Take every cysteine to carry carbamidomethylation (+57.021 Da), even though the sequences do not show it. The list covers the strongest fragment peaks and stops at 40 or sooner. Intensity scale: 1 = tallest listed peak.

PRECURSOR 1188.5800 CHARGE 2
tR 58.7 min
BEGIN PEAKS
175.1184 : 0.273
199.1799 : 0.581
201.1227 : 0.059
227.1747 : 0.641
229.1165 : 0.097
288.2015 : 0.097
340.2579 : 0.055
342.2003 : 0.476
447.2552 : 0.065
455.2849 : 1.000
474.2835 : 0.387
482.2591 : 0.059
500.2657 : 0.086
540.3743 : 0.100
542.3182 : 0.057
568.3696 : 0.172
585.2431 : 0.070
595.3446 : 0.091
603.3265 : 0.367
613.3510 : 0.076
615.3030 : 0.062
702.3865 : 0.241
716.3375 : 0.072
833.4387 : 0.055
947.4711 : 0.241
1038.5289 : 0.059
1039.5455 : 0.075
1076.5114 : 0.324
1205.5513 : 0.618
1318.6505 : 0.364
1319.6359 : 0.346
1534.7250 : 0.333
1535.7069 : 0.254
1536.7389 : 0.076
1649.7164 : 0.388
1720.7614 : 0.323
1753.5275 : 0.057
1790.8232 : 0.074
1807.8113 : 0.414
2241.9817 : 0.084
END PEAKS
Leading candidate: LILDISADSEIEENMVEWLR with an M+1 precursor
Confidence: 90%
Modifications: none | Source protein: Cullin-5 (CUL5, Q93034) | Position in protein: 462-481 | Organism: Homo sapiens | Measured neutral mass: 2375.145 Da (M+1 peak)
Fragment ions:
BEGIN PEAKS
175.1184 : 0.273 "y1"
199.1799 : 0.581 "a2"
201.1227 : 0.059 "internal IS"
227.1747 : 0.641 "b2"
229.1165 : 0.097 "internal LD"
288.2015 : 0.097 "y2"
340.2579 : 0.055 "b3"
342.2003 : 0.476 "internal ILD"
447.2552 : 0.065 "unassigned"
455.2849 : 1.000 "b4"
474.2835 : 0.387 "y3"
482.2591 : 0.059 "unassigned"
500.2657 : 0.086 "unassigned"
540.3743 : 0.100 "a5"
542.3182 : 0.057 "unassigned"
568.3696 : 0.172 "b5"
585.2431 : 0.070 "unassigned"
595.3446 : 0.091 "unassigned"
603.3265 : 0.367 "y4"
613.3510 : 0.076 "unassigned"
615.3030 : 0.062 "unassigned"
702.3865 : 0.241 "y5"
716.3375 : 0.072 "unassigned"
833.4387 : 0.055 "y6"
947.4711 : 0.241 "y7"
1038.5289 : 0.059 "unassigned"
1039.5455 : 0.075 "b10-H2O"
1076.5114 : 0.324 "y8"
1205.5513 : 0.618 "y9"
1318.6505 : 0.364 "y10"
1319.6359 : 0.346 "unassigned"
1534.7250 : 0.333 "y12"
1535.7069 : 0.254 "unassigned"
1536.7389 : 0.076 "unassigned"
1649.7164 : 0.388 "y13"
1720.7614 : 0.323 "y14"
1753.5275 : 0.057 "unassigned"
1790.8232 : 0.074 "y15-NH3"
1807.8113 : 0.414 "y15"
2241.9817 : 0.084 "unassigned"
END PEAKS

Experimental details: Source species: Homo sapiens. Digestion protease: trypsin. Fragmentation was done with HCD.